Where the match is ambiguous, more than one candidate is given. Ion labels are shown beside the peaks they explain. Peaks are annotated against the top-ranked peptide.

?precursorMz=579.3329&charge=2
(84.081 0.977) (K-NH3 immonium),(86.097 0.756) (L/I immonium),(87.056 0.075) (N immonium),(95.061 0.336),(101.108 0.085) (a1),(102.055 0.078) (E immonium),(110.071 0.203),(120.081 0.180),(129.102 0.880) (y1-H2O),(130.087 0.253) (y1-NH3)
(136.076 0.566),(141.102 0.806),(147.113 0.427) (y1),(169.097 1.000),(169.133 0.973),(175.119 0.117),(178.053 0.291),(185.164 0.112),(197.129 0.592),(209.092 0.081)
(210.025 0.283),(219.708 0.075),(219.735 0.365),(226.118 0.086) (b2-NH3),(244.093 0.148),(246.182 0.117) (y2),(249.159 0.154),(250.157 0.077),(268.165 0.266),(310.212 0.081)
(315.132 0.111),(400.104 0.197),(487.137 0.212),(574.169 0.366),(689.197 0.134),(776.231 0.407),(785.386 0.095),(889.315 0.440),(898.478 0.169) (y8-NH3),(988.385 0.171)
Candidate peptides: {"KNEINEAIVK": 0.60}
Precursor neutral mass: 1156.651 Da

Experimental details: The sample was taken from Plasmodium falciparum 3D7. The protease here was trypsin. Instrument and fragmentation method: Q Exactive HF, HCD.